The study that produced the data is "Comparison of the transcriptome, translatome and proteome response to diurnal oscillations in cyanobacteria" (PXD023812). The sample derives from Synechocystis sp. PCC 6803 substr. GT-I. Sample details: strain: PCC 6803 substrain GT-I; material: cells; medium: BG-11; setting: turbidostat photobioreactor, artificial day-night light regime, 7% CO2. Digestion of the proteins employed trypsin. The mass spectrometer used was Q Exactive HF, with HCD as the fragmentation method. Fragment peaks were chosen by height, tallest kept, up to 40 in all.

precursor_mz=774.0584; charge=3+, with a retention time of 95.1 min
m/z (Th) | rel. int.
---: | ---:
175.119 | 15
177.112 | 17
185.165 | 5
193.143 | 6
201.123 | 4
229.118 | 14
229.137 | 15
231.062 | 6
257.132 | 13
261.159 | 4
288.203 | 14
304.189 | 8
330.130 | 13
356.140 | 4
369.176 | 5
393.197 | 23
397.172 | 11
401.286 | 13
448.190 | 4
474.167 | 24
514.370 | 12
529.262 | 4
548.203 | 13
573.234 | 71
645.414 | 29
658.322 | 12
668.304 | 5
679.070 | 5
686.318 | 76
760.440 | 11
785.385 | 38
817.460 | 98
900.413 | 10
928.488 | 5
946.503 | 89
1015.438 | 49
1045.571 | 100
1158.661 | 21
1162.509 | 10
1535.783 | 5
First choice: [+26.0157]-VMSNDLVDDFIVEGDMLILR
Match probability: 0.85
Modified residues: an acetaldehyde adduct on the N-terminus | Theoretical neutral mass: 2319.1491 Da | Explained intensity: 85% | Bonds covered: 16 of 19 | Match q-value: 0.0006 | Protein match: Transcription regulator LexA (lexA, P73722) | Residues: 114-133 | Taxon: Synechocystis sp. | Residues whose order the peaks leave open: V1-M2, S3-D5
Interpreted peaks: 175.119 y1, 201.123 internal DL-CO, 229.118 internal DL, 229.137 a2, 231.062 internal DD, 257.132 b2, 261.159 internal FI, 288.203 y2, 330.130 internal VDD, 401.286 y3, 514.370 y4, 573.234 b5, 645.414 y5, 658.322 a6, 668.304 b6-H2O, 686.318 b6, 760.440 y6, 785.385 b7, 817.460 y7, 900.413 b8, 928.488 y8-H2O, 946.503 y8, 1015.438 b9, 1045.571 y9, 1158.661 y10, 1162.509 b10, 1535.783 y13